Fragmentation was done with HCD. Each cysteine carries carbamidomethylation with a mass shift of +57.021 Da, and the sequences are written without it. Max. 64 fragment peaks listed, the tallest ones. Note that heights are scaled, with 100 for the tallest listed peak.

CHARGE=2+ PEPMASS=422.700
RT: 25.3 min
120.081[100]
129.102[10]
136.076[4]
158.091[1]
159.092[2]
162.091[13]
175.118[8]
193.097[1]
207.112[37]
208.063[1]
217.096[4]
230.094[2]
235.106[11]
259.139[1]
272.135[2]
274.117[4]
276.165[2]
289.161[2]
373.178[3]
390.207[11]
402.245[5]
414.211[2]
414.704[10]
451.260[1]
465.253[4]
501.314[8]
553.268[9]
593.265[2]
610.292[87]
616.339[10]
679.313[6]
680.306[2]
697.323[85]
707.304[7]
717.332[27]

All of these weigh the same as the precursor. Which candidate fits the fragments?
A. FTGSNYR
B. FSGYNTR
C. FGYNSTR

FSGYNTR, labeled B. How many b and y ions does each candidate match? 2 for A, 7 for B and 3 for C.

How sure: secure
Identified fragments: 120.081 (imm F), 610.292 (y5), 697.323 (y6), 207.112 (a2), 390.207 (y3), 235.106 (b2), 553.268 (y4), 175.118 (y1), 679.313 (y6-H2O), 274.117 (b3-H2O), 217.096 (b2-H2O), 136.076 (imm Y), 373.178 (y3-NH3), 593.265 (y5-NH3), 276.165 (y2), 259.139 (y2-NH3), 158.091 (y1-NH3)